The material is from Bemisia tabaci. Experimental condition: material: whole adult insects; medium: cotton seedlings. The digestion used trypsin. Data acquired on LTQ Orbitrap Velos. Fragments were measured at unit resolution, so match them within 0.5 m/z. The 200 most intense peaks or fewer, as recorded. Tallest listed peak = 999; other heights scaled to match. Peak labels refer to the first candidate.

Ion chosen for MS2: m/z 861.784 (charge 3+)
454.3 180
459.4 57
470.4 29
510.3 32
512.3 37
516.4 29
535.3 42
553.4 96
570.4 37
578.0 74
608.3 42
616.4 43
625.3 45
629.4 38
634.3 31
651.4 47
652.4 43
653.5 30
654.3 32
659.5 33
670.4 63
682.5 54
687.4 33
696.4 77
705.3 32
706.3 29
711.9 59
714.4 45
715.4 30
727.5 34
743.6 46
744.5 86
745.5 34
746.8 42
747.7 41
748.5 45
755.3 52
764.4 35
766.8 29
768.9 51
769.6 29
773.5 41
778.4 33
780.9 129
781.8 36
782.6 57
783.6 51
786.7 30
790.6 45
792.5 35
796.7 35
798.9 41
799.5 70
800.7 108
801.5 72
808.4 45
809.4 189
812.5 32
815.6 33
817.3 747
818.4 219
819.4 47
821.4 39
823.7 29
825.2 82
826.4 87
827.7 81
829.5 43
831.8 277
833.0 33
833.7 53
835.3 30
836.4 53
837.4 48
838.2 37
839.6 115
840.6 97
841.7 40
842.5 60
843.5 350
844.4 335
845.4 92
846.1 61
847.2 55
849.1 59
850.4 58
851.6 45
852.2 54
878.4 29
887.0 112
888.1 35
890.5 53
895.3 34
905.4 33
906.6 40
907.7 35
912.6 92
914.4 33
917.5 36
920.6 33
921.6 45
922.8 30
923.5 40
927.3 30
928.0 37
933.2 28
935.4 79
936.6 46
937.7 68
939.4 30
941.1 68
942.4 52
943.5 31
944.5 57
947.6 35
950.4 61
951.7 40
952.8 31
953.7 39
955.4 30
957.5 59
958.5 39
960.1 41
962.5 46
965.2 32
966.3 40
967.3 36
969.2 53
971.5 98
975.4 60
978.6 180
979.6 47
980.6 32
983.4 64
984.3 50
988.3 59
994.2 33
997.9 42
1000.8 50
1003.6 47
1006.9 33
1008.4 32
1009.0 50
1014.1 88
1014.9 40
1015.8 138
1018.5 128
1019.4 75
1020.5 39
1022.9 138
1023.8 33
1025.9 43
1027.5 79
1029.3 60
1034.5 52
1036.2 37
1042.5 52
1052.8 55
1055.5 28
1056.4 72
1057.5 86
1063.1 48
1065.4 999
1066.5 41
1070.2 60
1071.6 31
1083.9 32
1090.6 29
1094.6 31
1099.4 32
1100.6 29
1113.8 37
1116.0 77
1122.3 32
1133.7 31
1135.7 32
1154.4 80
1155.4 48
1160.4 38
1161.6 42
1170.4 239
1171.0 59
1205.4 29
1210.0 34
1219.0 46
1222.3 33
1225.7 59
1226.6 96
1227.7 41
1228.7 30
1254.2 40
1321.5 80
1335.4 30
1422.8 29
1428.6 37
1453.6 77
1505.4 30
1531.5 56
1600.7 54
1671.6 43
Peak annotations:
454.3 y4
553.4 y5
682.5 y6
912.6 y8
512.3 b5
625.3 b6
696.4 b7
809.4 b8
887.0 b17++
1015.8 b19++
1065.4 b20++
1170.4 b22++
Peptide matches:
  AAQQILAIQNEMAAFATEEVPIPK | strong
Modifications: none
Chemical formula: C115H187N29O36S
Calculated mass: 2582.3414 Da
Matched intensity: 17%
Cleavages seen: 10 of 23
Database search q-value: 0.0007
Taxon: Bemisia tabaci
Precursor neutral mass: 2582.330 Da
Stretches of unproven order: A1-I5, Q9-A16, P21-I22, P23-K24